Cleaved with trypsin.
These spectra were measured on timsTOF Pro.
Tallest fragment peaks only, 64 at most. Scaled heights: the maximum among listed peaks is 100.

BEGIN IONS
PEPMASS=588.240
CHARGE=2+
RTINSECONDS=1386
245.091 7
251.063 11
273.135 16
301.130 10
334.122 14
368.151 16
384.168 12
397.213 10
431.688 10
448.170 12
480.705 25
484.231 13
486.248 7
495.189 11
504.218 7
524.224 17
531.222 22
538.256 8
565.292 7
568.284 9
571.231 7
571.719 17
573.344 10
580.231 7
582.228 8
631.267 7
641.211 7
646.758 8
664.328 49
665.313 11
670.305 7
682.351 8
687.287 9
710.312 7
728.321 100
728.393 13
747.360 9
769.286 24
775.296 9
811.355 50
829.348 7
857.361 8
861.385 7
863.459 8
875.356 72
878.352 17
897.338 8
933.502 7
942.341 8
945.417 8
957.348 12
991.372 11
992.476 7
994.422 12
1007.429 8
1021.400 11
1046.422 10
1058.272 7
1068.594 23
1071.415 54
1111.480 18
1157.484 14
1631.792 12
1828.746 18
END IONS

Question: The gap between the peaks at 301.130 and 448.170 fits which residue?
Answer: The gap amounts to 147.040; the matching residue is methionine (M) with oxidation at residue mass 147.035.

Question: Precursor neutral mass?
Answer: 1174.465 Da, which is the difference m/z − 1.00728 multiplied by 2.

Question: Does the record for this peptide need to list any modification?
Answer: Yes, this peptide carries oxidation on M3 and oxidation on M5.

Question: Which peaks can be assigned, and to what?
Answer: 273.135 [a2] | 301.130 [b2] | 397.213 [y3] | 448.170 [b3] | 484.231 [y4] | 495.189 [int. PM(ox)SY] | 531.222 [y8++] | 631.267 [y5] | 664.328 [y6-CH4SO] | 710.312 [y6-H2O] | 728.321 [y6] | 811.355 [y7-CH4SO] | 857.361 [y7-H2O] | 875.356 [y7] | 942.341 [b7]

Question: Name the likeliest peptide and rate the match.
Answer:
1. NWM(ox)PM(ox)SYSK, 0.99

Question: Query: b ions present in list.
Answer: b2, b3 and b7.

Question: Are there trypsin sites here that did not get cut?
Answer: No.